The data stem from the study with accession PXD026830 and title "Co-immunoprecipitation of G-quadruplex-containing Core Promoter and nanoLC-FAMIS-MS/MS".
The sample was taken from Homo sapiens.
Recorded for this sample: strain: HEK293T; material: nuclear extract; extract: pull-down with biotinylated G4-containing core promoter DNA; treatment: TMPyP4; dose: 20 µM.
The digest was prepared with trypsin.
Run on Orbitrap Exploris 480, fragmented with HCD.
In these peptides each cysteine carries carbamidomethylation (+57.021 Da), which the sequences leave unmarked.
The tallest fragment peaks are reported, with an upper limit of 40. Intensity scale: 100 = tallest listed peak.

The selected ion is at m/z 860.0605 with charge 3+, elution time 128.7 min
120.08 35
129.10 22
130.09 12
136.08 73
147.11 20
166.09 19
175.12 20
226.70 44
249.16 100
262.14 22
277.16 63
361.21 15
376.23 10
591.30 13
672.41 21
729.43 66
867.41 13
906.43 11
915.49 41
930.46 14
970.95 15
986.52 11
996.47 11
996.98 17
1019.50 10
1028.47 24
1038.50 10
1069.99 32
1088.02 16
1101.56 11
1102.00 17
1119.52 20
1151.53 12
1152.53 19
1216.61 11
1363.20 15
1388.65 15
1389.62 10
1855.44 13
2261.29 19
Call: YLVM[+15.9949]DEADRILNM[+15.9949]DFETEVDK (0.99)
Modifications: oxidation on M4 and oxidation on M13
Molecular formula: C110H172N26O41S2
Monoisotopic mass: 2577.1615 Da
Precursor mass error: -0.7 ppm
Share of listed intensity explained: 59%
Observed mass: 2577.160 Da
Peak assignments:
120.08 35 imm F
129.10 22 y1-H2O
130.09 12 y1-NH3
136.08 73 imm Y
147.11 20 y1
166.09 19 ?
175.12 20 ?
226.70 44 ?
249.16 100 a2
262.14 22 y2
277.16 63 b2
361.21 15 y3
376.23 10 b3
591.30 13 y5
672.41 21 ?
729.43 66 ?
867.41 13 y7
906.43 11 y15++
915.49 41 ?
930.46 14 ?
970.95 15 y16++
986.52 11 ?
996.47 11 y17-CH4SO++
996.98 17 y17-CH4SO++ isotope
1019.50 10 ?
1028.47 24 y17++
1038.50 10 ?
1069.99 32 y18-CH4SO++
1088.02 16 ?
1101.56 11 ?
1102.00 17 y18++
1119.52 20 y19-CH4SO++
1151.53 12 y19++
1152.53 19 ?
1216.61 11 ?
1363.20 15 ?
1388.65 15 ?
1389.62 10 ?
1855.44 13 ?
2261.29 19 ?